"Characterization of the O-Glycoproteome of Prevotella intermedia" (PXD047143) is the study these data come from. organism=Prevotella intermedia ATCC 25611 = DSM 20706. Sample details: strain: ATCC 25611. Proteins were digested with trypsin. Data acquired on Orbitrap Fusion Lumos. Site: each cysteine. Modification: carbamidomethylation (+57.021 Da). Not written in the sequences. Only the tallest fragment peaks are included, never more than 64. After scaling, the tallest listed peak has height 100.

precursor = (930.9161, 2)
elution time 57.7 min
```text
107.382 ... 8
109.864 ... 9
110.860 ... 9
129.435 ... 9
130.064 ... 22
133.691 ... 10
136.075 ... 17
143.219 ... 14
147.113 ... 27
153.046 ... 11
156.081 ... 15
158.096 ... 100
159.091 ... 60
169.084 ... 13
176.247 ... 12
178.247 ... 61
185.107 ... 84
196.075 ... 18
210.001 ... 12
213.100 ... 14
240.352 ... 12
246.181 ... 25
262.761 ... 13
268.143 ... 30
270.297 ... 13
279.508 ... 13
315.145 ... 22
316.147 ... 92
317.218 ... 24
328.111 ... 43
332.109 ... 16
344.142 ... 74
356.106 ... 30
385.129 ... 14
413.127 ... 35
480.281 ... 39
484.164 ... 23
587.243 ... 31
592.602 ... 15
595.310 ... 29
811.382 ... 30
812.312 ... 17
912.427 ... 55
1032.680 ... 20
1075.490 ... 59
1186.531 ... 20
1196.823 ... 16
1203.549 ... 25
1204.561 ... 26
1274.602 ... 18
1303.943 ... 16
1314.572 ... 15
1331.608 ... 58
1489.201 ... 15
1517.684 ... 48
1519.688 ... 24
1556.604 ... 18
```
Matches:
- [Delta:H(2)C(2)]-WMWGAQYTSEDYAVK (confidence 85%)
Modifications: an acetaldehyde adduct on the N-terminus; Theoretical neutral mass: 1859.8189 Da; Precursor error: -0.7 ppm; Share of listed intensity explained: 56%; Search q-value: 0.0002; Source protein: RagB/SusD family nutrient uptake outer membrane protein (CUB97_06185, A0A2M8M9H4); Location: 294-308; Neutral mass: 1859.818 Da; Residues the ladder does not order: S9-E10
Interpreted peaks:
147.113 → y1
246.181 → y2
317.218 → y3
480.281 → y4
595.310 → y5
811.382 → y7
912.427 → y8
1075.490 → y9
1203.549 → y10
1331.608 → y12
1517.684 → y13
213.100 → b1
344.142 → b2
587.243 → b4
1186.531 → y10-NH3
1314.572 → y12-NH3
185.107 → a1
316.147 → a2
315.145 → int. WGA
332.109 → int. SED
136.075 → imm Y
159.091 → imm W
1204.561 → y10 isotope